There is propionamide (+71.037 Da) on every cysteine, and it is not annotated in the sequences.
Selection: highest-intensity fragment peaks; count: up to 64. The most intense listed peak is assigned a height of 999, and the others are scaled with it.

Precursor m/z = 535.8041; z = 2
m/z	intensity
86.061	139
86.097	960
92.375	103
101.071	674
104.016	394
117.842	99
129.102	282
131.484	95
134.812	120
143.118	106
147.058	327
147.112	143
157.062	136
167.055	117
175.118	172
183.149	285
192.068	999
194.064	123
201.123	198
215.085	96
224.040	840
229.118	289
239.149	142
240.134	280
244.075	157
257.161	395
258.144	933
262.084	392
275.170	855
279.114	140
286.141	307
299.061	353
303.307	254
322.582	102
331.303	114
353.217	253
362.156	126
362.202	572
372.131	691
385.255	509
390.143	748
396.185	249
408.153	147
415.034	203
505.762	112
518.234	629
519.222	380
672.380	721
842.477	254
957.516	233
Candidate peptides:
1) LDGLCIPLR: secure, 99%
Elemental formula: C47H83N13O13S; Mass error: -1.6 ppm; Bond coverage: 6 of 8; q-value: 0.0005; Source protein: Prolow-density lipoprotein receptor-related protein 1 (Lrp1, Q91ZX7); Taxon: Mus musculus; Measured neutral mass: 1069.594 Da; Residues the ladder does not order: C5-I6, P7-L8
Fragment ions:
imm(L/I) 86.097
y1 175.118
a2 201.123
b2 229.118
a3 258.144
b3 286.141
y3 385.255
y5 672.380
y8 957.516

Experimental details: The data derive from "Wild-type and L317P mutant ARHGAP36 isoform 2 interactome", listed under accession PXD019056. The analysed material came from Mus musculus. Recorded for this sample: strain: NIH-3T3; material: fibroblast cells; treatment: retroviral transduction of ARHGAP36-LAP; time: 24 hours after transduction; medium: DMEM with 10% calf serum; extract: LAP tandem affinity purification (anti-GFP and S-protein beads), on-bead digest. Protein digestion was performed with trypsin.